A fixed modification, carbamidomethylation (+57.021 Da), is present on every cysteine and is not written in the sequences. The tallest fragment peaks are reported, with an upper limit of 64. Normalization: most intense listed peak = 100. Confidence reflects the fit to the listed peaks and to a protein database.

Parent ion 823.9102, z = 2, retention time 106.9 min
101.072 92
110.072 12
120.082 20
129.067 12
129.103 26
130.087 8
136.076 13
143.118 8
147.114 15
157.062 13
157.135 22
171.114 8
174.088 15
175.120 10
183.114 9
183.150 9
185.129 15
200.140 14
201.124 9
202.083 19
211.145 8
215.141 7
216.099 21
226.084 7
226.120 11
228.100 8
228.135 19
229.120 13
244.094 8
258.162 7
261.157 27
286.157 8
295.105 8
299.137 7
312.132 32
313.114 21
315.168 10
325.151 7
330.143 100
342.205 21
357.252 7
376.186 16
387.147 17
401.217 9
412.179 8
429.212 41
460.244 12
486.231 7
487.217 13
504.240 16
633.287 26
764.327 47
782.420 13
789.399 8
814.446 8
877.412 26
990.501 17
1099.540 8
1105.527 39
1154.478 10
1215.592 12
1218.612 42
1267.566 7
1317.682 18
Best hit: NSQVIDLIMEQDNK
Assignment confidence: secure
Modified residues: none
Bonds covered: 12 of 13
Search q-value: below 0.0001
Protein's organism: Candida albicans
Precursor neutral mass: 1645.806 Da
Ions assigned:
101.072 92 Imm-Q
110.072 12 unassigned
120.082 20 unassigned
129.067 12 unassigned
129.103 26 y1-H2O
130.087 8 y1-NH3
136.076 13 unassigned
143.118 8 unassigned
147.114 15 y1
157.062 13 unassigned
157.135 22 unassigned
171.114 8 unassigned
174.088 15 a2
175.120 10 unassigned
183.114 9 unassigned
183.150 9 unassigned
185.129 15 unassigned
200.140 14 int(QV-CO)
201.124 9 int(ID-CO)
202.083 19 b2
211.145 8 unassigned
215.141 7 unassigned
216.099 21 int(SQ)
226.084 7 unassigned
226.120 11 unassigned
228.100 8 unassigned
228.135 19 int(QV)
229.120 13 int(ID)
244.094 8 int(QD)
258.162 7 unassigned
261.157 27 y2
286.157 8 unassigned
295.105 8 unassigned
299.137 7 unassigned
312.132 32 b3-H2O
313.114 21 b3-NH3
315.168 10 int(SQV)
325.151 7 unassigned
330.143 100 b3
342.205 21 int(IDL)
357.252 7 unassigned
376.186 16 y3
387.147 17 unassigned
401.217 9 a4
412.179 8 unassigned
429.212 41 b4
460.244 12 unassigned
486.231 7 y4-H2O
487.217 13 y4-NH3
504.240 16 y4
633.287 26 y5
764.327 47 y6
782.420 13 unassigned
789.399 8 unassigned
814.446 8 unassigned
877.412 26 y7
990.501 17 y8
1099.540 8 unassigned
1105.527 39 y9
1154.478 10 unassigned
1215.592 12 unassigned
1218.612 42 y10
1267.566 7 unassigned
1317.682 18 y11

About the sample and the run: Sample species: Candida albicans. Recorded for this sample: material: isolated mitochondria; extract: FASP trypsin digest. The proteins underwent trypsin digestion. Fragment spectra were generated by HCD and measured on LTQ Orbitrap Elite.